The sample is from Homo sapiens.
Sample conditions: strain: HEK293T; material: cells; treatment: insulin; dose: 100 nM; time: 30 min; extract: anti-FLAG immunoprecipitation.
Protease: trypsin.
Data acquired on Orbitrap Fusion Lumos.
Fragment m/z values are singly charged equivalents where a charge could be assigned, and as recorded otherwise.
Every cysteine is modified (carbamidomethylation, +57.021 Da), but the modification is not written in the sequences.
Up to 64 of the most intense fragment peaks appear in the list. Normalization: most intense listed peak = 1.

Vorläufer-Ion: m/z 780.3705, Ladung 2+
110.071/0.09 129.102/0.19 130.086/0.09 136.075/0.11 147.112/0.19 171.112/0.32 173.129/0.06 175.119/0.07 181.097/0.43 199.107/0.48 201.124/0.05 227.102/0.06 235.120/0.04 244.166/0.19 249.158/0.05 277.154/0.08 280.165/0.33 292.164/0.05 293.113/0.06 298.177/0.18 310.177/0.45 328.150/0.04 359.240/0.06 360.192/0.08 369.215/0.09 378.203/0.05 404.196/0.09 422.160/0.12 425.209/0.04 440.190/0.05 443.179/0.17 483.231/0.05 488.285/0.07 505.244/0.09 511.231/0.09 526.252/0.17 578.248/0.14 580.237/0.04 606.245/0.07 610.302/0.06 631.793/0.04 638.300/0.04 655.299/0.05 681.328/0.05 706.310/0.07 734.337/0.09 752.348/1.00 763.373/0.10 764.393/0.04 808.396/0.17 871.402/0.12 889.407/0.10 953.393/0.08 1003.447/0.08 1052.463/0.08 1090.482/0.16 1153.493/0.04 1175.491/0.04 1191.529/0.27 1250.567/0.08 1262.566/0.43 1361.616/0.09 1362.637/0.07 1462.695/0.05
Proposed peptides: {"PTVATSNHPETDYK": 0.99}
Mods: none
Calculated monoisotopic mass: 1558.7264 Da
Explained intensity: 76%
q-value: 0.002
Protein's organism: Homo sapiens
Assigned peaks: 752.35 [y6] | 199.11 [b2] | 310.18 [y2] | 181.10 [b2-H2O] | 1262.57 [y11] | 280.17 [b3-H2O] | 171.11 [a2] | 1191.53 [y10] | 129.10 [y1-H2O] | 147.11 [y1] | 298.18 [b3] | 443.18 [int. PETD] | 526.25 [y4] | 808.40 [b8] | 1090.48 [y9] | 871.40 [y7-H2O] | 136.08 [immonium Y] | 889.41 [y7] | 369.22 [b4] | 734.34 [y6-H2O] | 110.07 [immonium H] | 130.09 [y1-NH3] | 1250.57 [b12] | 1003.45 [y8] | 606.25 [int. PETDY] | 227.10 [int. PE] | 173.13 [int. TV-CO] | 440.19 [int. TSNH] | 655.30 [y5] | 292.16 [y2-H2O] | 1462.70 [y13] | 201.12 [int. TV] | 681.33 [y12²⁺] | 631.79 [y11²⁺] | 235.12 [int. HP] | 425.21 [y3] | 328.15 [int. PET]